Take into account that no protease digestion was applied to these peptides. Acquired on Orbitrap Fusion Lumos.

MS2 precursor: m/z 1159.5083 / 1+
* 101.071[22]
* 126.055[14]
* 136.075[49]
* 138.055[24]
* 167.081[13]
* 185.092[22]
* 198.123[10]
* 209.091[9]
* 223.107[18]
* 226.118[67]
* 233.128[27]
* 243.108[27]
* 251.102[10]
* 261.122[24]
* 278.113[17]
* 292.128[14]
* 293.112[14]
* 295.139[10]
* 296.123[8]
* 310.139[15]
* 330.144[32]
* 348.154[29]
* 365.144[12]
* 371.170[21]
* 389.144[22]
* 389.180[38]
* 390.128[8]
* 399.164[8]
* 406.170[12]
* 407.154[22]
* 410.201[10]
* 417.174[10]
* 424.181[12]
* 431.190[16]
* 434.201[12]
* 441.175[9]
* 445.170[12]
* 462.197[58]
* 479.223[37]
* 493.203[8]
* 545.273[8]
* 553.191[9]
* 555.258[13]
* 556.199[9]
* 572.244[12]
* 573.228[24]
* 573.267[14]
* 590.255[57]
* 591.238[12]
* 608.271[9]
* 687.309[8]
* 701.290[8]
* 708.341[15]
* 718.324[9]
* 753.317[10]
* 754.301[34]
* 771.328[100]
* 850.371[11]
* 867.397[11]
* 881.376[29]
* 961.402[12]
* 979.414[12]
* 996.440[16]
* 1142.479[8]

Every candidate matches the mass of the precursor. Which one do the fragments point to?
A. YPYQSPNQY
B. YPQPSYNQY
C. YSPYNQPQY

The answer is YPQPSYNQY, option B. Matches among the b and y ions: 6 for A, 8 for B and 6 for C.

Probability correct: 99%
Peaks accounted for: immonium Q (101.071), immonium Y (136.075), a2 (233.128), b2 (261.122), y2-H2O (292.128), y2 (310.139), internal PSY-H2O (330.144), internal PSY (348.154), internal SYN (365.144), b3 (389.180), y3-H2O (406.170), internal PQPS (410.201), y3 (424.181), internal PSYN (462.197), internal SYNQ (493.203), a5 (545.273), b5-H2O (555.258), b5 (573.267), internal PSYNQ (590.255), internal PQPSYN (687.309), b6-H2O (718.324), y6-H2O (753.317), y6-NH3 (754.301), y6 (771.328), b7 (850.371), y7-H2O (881.376), b8-NH3 (961.402), y8-NH3 (979.414), y8 (996.440), p-NH3 (1142.479)